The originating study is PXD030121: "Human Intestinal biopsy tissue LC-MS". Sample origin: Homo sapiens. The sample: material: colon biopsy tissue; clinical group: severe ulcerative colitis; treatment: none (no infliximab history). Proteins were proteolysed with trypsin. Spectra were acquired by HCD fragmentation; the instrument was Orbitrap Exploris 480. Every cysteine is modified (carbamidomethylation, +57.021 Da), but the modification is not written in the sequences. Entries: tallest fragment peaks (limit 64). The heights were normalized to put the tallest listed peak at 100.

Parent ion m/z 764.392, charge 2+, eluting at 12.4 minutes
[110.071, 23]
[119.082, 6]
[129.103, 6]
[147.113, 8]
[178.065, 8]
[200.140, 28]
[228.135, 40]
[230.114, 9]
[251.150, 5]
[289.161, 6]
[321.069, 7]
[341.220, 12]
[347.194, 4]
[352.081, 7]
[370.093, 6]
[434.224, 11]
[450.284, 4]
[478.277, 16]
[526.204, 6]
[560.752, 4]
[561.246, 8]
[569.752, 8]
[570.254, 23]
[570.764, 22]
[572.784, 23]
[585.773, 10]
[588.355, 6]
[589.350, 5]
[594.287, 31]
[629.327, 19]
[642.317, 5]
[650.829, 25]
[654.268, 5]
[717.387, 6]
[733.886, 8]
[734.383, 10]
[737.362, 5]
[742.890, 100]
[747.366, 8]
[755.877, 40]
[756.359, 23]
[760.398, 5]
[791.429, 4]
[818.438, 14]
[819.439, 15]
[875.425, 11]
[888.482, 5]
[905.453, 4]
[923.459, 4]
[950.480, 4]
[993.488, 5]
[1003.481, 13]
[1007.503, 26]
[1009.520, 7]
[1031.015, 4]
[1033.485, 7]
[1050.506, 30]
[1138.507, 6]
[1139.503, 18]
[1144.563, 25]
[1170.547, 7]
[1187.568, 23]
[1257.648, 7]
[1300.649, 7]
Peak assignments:
- 147.113: y1 +K
- 347.194: y3 +AE
- 434.224: y4 +S
- 791.429: y7 +SVK(carb)
- 993.488: y9 +SD
- 1050.506: y10 +G
- 1187.568: y11 +H
- 594.287: y11²⁺
- 1300.649: y12 +I
- 650.829: y12²⁺
- 228.135: b2 +NI
- 341.220: b3 +I
- 478.277: b4 +H
- 737.362: b7 +GSD
- 923.459: b9 +SV
- 129.103: y1-H2O
- 1033.485: y10-NH3
- 1170.547: y11-NH3
- 585.773: y11-NH3²⁺
- 642.317: y12-NH3²⁺
- 905.453: b9-H2O
- 200.140: a2
- 450.284: a4
- 755.877: precursor-NH3²⁺
- 251.150: int. IH
- 110.071: immonium H
Suggested sequence: NIIHGSDSVK(carb)SAEK
Estimated confidence: good
Close rivals: none in contention
Monoisotopic mass: 1526.7689 Da; Matched intensity: 43%; Bonds covered: 9 of 13; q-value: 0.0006